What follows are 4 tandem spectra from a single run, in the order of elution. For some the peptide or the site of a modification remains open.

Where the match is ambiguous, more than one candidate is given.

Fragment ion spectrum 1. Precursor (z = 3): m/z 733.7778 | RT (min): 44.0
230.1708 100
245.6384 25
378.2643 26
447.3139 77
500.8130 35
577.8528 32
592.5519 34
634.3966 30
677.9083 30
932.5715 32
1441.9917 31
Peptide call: (tmt)-IK(tmt)GENPGLSIGDIAK(tmt)
Chance of being right: 90%
Marked peaks: 230.1708 (cleaved tag); 447.3139 (y2); 500.8130 (b5²⁺); 577.8528 (b7²⁺); 634.3966 (b8²⁺); 677.9083 (b9²⁺); 932.5715 (y7)

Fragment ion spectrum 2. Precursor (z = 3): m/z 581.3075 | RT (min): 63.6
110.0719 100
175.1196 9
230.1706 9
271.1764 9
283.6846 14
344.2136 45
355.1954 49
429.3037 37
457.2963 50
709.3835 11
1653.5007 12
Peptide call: (tmt)-NLHDLEEATAMIR
Chance of being right: 90%
Marked peaks: 110.0719 (imm H); 175.1196 (y1); 230.1706 (cleaved tag); 271.1764 (y2-NH3); 344.2136 (b1); 355.1954 (b4²⁺); 429.3037 (a2); 457.2963 (b2); 709.3835 (b4)

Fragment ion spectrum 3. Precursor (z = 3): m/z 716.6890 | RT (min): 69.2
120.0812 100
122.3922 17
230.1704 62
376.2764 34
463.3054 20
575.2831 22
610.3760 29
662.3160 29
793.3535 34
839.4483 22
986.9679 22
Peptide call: (tmt)-GC(cam)QSMFQQINDSFK(tmt)
Chance of being right: 90%
Marked peaks: 120.0812 (imm F); 230.1704 (cleaved tag); 376.2764 (y1); 575.2831 (b3); 610.3760 (y3); 662.3160 (b4); 793.3535 (b5); 839.4483 (y5)

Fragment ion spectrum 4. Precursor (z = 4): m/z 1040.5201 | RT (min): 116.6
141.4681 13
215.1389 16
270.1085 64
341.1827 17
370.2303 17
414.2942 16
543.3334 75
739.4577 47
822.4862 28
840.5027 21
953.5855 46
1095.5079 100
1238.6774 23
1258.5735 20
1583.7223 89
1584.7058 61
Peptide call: (tmt)-LAEPVTLSDTIQLGC(cam)VPAPGDVLPNNYPC(cam)YISGWGR
Chance of being right: 60%
Alternatives: none of these (40%)
Marked peaks: 215.1389 (int. TL); 270.1085 (int. PGD); 414.2942 (b2); 543.3334 (b3); 739.4577 (b5); 822.4862 (b6-H2O); 840.5027 (b6); 953.5855 (b7); 1095.5079 (y9); 1238.6774 (b10-H2O); 1258.5735 (y10); 1583.7223 (y13)

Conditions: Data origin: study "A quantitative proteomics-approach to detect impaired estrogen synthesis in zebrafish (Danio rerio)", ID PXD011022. organism=Danio rerio. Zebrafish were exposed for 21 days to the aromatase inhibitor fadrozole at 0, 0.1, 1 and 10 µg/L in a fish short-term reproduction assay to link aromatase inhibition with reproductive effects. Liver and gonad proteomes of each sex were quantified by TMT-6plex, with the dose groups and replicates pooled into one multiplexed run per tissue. Sample conditions: material: testis; time: 21 days exposure. The proteins had been digested by trypsin. Measurements were performed with Q Exactive as the instrument.